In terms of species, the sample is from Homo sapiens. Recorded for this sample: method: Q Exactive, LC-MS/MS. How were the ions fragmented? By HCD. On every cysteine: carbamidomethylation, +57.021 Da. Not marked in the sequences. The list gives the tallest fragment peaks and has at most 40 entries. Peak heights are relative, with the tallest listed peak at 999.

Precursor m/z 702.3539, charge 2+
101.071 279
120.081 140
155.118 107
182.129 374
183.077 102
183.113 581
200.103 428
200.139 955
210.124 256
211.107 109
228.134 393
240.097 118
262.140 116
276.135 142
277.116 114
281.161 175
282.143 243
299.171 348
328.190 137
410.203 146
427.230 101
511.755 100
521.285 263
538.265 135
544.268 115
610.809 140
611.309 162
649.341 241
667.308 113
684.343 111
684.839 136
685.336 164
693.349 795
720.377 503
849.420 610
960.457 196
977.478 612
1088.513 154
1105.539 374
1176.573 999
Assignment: QVAQQEAQRAQF
Confidence: high, 99%
Alternatives: nothing close
PTMs: none
Molecular formula: C59H94N20O20
Mass error: -1.5 ppm
Share of listed intensity explained: 83%
Protein match: Prohibitin-2 (PHB2, Q99623)
Residues: 201-212
Protein's organism: Homo sapiens
Observed mass: 1402.693 Da
Identified fragments: 101.071 -> a1, 120.081 -> imm F, 200.103 -> internal AQ, 200.139 -> a2, 210.124 -> b2-18, 211.107 -> b2-17, 228.134 -> b2, 276.135 -> y2-18, 277.116 -> y2-17, 281.161 -> b3-18, 282.143 -> b3-17, 299.171 -> b3, 410.203 -> b4-17, 427.230 -> b4, 511.755 -> b9-17^2, 521.285 -> y4, 538.265 -> b5-17, 544.268 -> y9-18^2, 610.809 -> b11-18^2, 611.309 -> b11-18^2 isotope, 649.341 -> y5, 667.308 -> b6-17, 693.349 -> prec-18^2, 720.377 -> y6, 849.420 -> y7, 960.457 -> y8-17, 977.478 -> y8, 1088.513 -> y9-17, 1105.539 -> y9, 1176.573 -> y10